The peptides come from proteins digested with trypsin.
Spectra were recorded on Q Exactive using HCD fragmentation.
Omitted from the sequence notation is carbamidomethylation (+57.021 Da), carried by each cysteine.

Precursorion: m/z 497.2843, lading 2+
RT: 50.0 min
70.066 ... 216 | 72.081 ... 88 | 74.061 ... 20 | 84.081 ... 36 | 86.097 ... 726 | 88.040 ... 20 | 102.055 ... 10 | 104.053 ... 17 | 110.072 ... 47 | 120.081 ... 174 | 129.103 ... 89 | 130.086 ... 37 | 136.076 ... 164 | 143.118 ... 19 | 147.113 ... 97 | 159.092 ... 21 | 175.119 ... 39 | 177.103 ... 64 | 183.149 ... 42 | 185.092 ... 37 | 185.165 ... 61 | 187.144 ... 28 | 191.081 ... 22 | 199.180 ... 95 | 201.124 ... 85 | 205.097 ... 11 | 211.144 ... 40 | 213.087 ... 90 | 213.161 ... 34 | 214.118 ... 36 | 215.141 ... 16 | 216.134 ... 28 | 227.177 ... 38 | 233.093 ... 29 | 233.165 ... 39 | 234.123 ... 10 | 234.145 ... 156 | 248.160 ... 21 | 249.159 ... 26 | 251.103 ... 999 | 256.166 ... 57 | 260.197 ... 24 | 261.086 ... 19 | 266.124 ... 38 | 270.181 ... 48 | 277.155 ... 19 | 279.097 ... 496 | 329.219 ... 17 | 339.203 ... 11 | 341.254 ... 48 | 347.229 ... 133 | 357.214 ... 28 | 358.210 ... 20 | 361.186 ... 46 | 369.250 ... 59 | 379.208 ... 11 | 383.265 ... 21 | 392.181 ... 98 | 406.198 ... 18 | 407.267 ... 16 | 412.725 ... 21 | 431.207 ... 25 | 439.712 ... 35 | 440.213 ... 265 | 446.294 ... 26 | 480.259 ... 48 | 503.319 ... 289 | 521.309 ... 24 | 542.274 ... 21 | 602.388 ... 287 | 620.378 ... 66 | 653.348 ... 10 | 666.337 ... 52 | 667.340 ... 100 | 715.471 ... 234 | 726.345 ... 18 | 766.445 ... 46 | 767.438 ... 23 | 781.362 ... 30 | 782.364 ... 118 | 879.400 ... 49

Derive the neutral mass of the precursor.
Computed: 992.554 Da. Method: (m/z − 1.00728) × 2.

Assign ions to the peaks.
147.113: y1; 234.145: y2; 347.229: y3; 446.294: y4; 503.319: y5; 602.388: y6; 715.471: y7; 279.097: b2; 392.181: b3; 129.103: y1-H2O; 130.086: y1-NH3; 216.134: y2-H2O; 329.219: y3-H2O; 215.141: y4-NH3²⁺; 261.086: b2-H2O; 88.040: a1; 251.103: a2; 185.165: int LV-CO; 201.124: int LS; 213.161: int LV; 249.159: int YL-CO; 256.166: int VGV; 270.181: int LVG; 277.155: int YL; 357.214: int GVLS; 369.250: int LVGV; 72.081: immonium V; 84.081: immonium K-NH3; 86.097: immonium L/I; 136.076: immonium Y

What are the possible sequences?
DYLVGVLSK (confidence 99%)

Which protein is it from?
Aminotransferase class I/classII large domain-containing protein (PSYICH_LOCUS2554, A0A9P0CKZ5), residues 317 to 325.

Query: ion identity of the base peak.
The ion at m/z 251.103 is a2, corresponding to the first 2 residues (DY), charge 1+, minus CO.